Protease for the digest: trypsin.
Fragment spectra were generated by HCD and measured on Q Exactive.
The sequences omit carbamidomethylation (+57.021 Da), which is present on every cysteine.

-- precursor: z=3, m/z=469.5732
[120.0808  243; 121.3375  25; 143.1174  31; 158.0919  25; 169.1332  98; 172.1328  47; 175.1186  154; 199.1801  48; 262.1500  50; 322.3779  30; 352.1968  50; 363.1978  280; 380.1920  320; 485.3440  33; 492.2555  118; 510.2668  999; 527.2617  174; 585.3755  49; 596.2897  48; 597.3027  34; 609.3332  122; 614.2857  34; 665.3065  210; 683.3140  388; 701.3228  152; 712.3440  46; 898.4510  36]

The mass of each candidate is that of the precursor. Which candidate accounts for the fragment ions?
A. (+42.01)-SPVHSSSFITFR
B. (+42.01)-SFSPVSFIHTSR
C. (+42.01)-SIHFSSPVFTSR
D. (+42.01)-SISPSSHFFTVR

(+42.01)-SIHFSSPVFTSR, candidate C.

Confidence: 0.99
Annotated peaks:
y4: 510.27
b6-H2O: 683.31
b3: 380.19
y3: 363.20
Imm-F: 120.08
b4: 527.26
y1: 175.12
b6: 701.32
y5: 609.33
y4-H2O: 492.26
y2: 262.15
a3: 352.20
b5: 614.29
y1-NH3: 158.09